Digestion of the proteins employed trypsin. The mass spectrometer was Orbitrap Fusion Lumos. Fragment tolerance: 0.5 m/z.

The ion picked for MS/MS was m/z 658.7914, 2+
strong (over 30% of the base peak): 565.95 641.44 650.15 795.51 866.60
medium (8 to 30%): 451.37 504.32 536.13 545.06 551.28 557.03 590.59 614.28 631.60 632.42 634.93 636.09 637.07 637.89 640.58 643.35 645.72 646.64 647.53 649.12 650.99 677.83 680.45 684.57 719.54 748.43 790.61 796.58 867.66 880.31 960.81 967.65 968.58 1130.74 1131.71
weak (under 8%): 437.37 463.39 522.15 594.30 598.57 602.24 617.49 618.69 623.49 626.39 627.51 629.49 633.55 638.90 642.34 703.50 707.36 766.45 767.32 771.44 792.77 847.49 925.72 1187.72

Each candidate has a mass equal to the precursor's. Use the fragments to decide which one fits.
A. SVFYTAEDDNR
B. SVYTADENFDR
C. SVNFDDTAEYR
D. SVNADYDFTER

B, namely SVYTADENFDR. Matching the b and y ions to the spectrum gives 4 for A, 13 for B, 4 for C and 3 for D.

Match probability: 99%
Assignments:
- y3, 437.37
- b4, 451.37
- b5-18, 504.32
- y4, 551.28
- y9(2+), 565.95
- prec-18(2+), 650.15
- y5, 680.45
- b7-18, 748.43
- b7, 766.45
- y6, 795.51
- y6 iso1, 796.58
- y7, 866.60
- y7 iso1, 867.66
- y8, 967.65
- y8 iso1, 968.58
- y9, 1130.74
- y9 iso1, 1131.71